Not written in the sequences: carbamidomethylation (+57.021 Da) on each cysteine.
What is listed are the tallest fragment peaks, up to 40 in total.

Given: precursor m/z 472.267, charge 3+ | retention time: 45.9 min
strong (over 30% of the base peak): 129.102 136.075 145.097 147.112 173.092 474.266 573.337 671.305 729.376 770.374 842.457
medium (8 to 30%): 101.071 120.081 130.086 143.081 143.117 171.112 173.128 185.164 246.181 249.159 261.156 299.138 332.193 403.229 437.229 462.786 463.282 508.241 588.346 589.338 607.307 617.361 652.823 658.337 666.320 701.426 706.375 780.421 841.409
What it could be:
#1 LKAESEALVAAANK (confidence 99%)
PTMs: none; Cleavages seen: 8 of 13; Source protein: ATP synthase subunit b (atpF, A0A139LI99); Taxon: Bacteroides intestinalis; Order not shown by the fragments: L1-E6
What each peak is: 129.102 = y1-H2O | 130.086 = y1-NH3 | 147.112 = y1 | 261.156 = y2 | 332.193 = y3 | 403.229 = y4 | 474.266 = y5 | 573.337 = y6 | 658.337 = b6 | 729.376 = b7 | 842.457 = b8
Probably co-isolated: TAVYM(ox)DVK, charge 2, m/z 471.73; its peaks: 173.092 = b2 | 246.181 = y2 | 508.241 = y4 | 671.305 = y5 | 770.374 = y6 | 841.409 = y7

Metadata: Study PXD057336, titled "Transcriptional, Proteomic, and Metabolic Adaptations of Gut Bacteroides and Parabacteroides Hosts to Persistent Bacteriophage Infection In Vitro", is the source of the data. The enzyme used for digestion was trypsin. The mass spectrometer used was Orbitrap Exploris 480, with HCD as the fragmentation method.